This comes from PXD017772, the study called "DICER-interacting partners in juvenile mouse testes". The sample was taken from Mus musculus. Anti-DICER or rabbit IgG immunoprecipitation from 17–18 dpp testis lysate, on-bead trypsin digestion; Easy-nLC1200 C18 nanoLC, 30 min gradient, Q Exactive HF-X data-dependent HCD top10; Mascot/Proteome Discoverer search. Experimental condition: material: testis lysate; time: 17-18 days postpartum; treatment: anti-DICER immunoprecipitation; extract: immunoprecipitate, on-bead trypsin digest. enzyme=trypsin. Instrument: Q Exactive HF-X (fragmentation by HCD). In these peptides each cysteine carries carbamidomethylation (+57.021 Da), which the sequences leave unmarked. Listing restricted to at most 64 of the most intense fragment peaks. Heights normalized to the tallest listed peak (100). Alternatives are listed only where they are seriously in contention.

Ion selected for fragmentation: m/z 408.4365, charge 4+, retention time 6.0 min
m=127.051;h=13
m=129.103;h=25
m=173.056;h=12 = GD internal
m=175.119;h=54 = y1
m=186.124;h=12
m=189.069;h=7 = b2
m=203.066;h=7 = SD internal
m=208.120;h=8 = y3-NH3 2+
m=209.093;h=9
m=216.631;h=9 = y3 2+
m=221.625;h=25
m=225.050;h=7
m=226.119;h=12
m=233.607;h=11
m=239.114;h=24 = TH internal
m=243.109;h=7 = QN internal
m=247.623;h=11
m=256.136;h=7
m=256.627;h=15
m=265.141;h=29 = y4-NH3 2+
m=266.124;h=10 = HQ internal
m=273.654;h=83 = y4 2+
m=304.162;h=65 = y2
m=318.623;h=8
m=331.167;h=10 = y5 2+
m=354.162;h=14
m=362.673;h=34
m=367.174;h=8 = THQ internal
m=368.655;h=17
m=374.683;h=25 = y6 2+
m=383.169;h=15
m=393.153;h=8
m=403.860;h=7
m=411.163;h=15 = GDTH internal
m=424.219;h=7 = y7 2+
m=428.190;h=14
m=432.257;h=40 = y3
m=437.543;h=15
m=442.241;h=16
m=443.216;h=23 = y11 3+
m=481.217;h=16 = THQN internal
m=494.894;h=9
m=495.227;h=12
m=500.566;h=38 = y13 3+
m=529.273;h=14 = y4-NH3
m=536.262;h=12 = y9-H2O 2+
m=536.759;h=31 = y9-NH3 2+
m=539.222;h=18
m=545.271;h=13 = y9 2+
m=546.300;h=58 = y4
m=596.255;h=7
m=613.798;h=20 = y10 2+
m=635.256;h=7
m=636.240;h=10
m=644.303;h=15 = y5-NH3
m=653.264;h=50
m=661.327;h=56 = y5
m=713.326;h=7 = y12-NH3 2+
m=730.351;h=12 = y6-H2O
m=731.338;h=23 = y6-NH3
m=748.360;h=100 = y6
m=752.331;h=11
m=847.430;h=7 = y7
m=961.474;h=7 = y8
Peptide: MGDTHQNVSDNKER
Probability: 0.99
Molecular formula: C63H103N23O26S
Calculated monoisotopic mass: 1629.7165 Da
Precursor error: +0.2 ppm
Bond coverage: 13 of 13
Protein match: E3 ubiquitin-protein ligase TRIM21 (Trim21, Q62191)
Location: 315-328
Neutral mass: 1629.717 Da
Residues the ladder does not order: none